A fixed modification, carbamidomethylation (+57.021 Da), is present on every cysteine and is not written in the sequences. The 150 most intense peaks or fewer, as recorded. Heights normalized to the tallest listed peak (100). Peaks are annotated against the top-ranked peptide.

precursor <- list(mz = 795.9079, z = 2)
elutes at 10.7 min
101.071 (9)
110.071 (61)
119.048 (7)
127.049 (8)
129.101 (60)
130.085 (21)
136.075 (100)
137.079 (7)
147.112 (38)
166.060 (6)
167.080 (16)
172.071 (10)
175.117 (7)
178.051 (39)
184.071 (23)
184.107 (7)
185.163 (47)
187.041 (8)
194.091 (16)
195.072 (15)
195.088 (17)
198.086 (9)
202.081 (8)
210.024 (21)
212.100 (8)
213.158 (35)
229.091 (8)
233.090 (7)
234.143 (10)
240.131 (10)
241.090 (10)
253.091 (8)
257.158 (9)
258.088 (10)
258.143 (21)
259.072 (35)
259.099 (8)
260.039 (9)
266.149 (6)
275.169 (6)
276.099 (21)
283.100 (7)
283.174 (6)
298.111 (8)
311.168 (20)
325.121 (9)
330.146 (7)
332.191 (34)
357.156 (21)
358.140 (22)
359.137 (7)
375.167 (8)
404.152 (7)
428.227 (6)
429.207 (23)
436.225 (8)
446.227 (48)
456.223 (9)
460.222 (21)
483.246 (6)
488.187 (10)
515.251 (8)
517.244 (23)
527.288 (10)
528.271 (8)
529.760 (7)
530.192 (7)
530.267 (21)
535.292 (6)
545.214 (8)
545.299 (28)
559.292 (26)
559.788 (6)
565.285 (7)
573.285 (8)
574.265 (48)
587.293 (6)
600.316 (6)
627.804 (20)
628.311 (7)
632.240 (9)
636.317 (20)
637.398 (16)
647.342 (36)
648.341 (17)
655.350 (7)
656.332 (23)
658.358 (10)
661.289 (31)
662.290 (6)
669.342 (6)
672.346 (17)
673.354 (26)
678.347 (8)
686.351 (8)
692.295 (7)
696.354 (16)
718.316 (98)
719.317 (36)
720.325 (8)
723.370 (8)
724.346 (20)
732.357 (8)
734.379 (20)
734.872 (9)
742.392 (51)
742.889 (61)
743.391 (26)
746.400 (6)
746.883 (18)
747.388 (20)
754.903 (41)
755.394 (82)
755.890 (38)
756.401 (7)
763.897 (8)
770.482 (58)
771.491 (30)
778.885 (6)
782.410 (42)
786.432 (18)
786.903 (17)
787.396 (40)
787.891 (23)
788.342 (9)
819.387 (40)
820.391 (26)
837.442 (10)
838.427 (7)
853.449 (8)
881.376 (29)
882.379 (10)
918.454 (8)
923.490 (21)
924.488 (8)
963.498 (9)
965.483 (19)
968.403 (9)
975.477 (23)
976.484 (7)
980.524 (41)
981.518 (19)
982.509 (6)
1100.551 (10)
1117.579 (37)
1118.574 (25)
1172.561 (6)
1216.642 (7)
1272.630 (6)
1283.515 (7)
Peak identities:
a1	101.071
immonium H	110.071
y1-H2O	129.101
y1-NH3	130.085
y1	147.112
b2-CH4SO	212.100
y2-H2O	257.158
b2-H2O	258.088
y2-NH3	258.143
b2-NH3	259.072
y2	275.169
b2	276.099
b3-CH4SO	311.168
y3	332.191
b3-H2O	357.156
b3-NH3	358.140
b3	375.167
y4-NH3	429.207
int(GHIQ)	436.225
y4	446.227
b4-H2O	456.223
b9-NH3(2+)	515.251
y5-NH3	528.271
y5	545.299
y10(2+)	559.292
y10(2+) 13C	559.788
b10(2+)	573.285
y11-NH3(2+)	600.316
y6-NH3	656.332
y12(2+)	658.358
y6	673.354
y13-NH3(2+)	723.370
y7	786.432
parent-H2O(2+)	786.903
parent-NH3(2+)	787.396
parent-NH3(2+) 13C	787.891
b7-NH3	788.342
b8	918.454
y8	923.490
y8 13C	924.488
y9-NH3	963.498
y9	980.524
b9-CH4SO	982.509
y10-NH3	1100.551
y10	1117.579
y10 13C	1118.574
y11	1216.642
Putative IDs:
1) QM[Oxidation]VVHGHIQVNGQK, probability 0.99
Mods: oxidation on M2
Theoretical neutral mass: 1589.8096 Da
Matched intensity: 33%
Backbone bonds with an ion: 12 of 13
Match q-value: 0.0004
Protein's organism: Streptomyces coelicolor
Order taken from the database: Q1-M2

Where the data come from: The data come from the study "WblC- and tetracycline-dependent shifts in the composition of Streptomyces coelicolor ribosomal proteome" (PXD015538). The sample was sourced from Streptomyces coelicolor A3(2). The study tests whether the antibiotic-responsive transcription factor WblC (WhiB7) changes the protein composition of ribosomes during tetracycline stress in Streptomyces coelicolor. 70S ribosome fractions from untreated wild type, tetracycline-treated wild type and tetracycline-treated ΔwblC cells were compared by label-free quantitative proteomics. The sample: strain: A3(2); material: 70S ribosome fraction; genotype: wblC deletion mutant; treatment: tetracycline; dose: 0.25 µg/ml; time: 2 h. Protease: trypsin. Tandem mass spectra were obtained on Q Exactive by means of HCD fragmentation.